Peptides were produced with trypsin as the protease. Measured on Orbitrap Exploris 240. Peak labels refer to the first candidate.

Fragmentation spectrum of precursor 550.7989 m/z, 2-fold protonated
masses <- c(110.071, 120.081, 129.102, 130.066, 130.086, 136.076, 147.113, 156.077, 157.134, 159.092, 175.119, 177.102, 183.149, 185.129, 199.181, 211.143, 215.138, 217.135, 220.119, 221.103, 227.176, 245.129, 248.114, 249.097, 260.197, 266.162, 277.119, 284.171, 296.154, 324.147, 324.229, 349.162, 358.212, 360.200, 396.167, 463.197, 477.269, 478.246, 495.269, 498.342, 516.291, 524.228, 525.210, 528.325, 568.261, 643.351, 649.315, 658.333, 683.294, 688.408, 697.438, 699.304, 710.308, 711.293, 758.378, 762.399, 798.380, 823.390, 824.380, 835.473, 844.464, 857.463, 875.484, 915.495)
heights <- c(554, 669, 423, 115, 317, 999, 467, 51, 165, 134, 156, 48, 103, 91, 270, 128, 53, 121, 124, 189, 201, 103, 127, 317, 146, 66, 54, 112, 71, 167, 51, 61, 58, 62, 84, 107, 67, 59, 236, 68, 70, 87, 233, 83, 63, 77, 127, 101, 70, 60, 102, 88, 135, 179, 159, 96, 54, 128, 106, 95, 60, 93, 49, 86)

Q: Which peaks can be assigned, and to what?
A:
147.113 → y1
260.197 → y2
688.408 → y5
835.473 → y6
129.102 → y1-H2O
130.086 → y1-NH3
248.114 → b2-H2O
249.097 → b2-NH3
396.167 → b3-NH3
524.228 → b4-H2O
525.210 → b4-NH3
710.308 → b5-H2O
711.293 → b5-NH3
823.390 → b6-H2O
824.380 → b6-NH3
463.197 → internal-FEW
110.071 → imm H
120.081 → imm F
159.092 → imm W

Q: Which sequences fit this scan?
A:
1) QHFEWLIK | 0.99

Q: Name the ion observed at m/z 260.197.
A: Peak m/z 260.197 -> y2: the last 2 residues (IK), charge 1+.

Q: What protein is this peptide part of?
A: Prolyl endopeptidase (PREP, A0A5F9D2C7), residues 701 to 708.